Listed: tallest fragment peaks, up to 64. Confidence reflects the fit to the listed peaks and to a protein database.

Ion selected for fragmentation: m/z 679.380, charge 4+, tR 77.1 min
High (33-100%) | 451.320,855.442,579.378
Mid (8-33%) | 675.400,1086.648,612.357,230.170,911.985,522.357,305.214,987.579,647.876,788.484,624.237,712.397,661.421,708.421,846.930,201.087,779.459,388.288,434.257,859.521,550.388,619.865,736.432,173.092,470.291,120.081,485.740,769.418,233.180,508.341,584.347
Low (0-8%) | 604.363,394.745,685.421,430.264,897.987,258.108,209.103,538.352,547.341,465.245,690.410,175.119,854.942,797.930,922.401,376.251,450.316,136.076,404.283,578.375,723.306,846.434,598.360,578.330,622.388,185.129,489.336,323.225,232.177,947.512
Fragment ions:
ion	m/z
internal AE-28	173.09
internal AI	185.13
internal AE	201.09
internal HA	209.10
internal AEG	258.11
tag ion	305.21
b1	434.26
y1	451.32
y2	522.36
b2	547.34
y3	579.38
b3	604.36
b9^2	612.36
b10^2	647.88
b4	675.40
y4-18	690.41
y4	708.42
b11^2	712.40
b12^2	769.42
y5	779.46
b5	788.48
b13^2	797.93
b14-18^2	846.43
b14-17^2	846.93
b14^2	855.44
b6	859.52
b15^2	911.99
b7	987.58
b8	1086.65
Candidates, best first:
* (tmtpro)-EIGAIAQVHAENGDLIAEGAK(tmtpro): 99%
Share of listed intensity explained: 69% | Backbone bonds with an ion: 20 of 20 | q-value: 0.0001 | Protein's organism: Rattus norvegicus | Order taken from the database: none

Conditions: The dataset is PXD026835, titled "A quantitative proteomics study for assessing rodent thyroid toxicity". Organism(s): Rattus norvegicus. Conditions of this sample: strain: Wistar (RjHan:WI), male; material: liver; fraction: 2. Proteolytic enzyme: trypsin. Mass spectrometer Q Exactive HF, fragmentation HCD.